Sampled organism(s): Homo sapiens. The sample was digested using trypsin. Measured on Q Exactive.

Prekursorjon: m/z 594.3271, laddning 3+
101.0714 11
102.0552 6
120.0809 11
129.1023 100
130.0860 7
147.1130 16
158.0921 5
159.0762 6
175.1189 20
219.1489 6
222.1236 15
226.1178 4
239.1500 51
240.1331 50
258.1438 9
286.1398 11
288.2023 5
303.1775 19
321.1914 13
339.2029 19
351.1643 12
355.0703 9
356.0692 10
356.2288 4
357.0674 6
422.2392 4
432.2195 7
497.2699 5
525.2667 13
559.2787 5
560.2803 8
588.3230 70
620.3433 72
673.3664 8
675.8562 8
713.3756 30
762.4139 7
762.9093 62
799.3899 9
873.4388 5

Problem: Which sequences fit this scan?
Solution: QKVE[Carbamidomethyl]PLRAELQEGAR
Estimated confidence: very likely

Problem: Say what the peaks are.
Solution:
ion	m/z
a1	101.0714
immonium E	102.0552
b2-18^2+	120.0809
y1-17	158.0921
y1	175.1189
b2-18	239.1500
b2-17	240.1331
int(VE[Carbamidomethyl]-28)	258.1438
int(VE[Carbamidomethyl])	286.1398
y3	303.1775
b3-17	339.2029
b3	356.2288
y4	432.2195
b4-17	525.2667
y5	560.2803
precursor-18^3+	588.3230
y11^2+	620.3433
y6	673.3664
y12^2+	713.3756
y13^2+	762.9093
y8	873.4388

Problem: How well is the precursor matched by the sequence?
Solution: The m/z calculates to 594.3270, so the error is +0.2 ppm.

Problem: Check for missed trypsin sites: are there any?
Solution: Yes, 2; the enzyme did not cut after K2 and R7.

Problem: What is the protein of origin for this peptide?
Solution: Apolipoprotein A-I (APOA1, P02647), residues 141 to 155.

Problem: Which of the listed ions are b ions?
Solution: b3.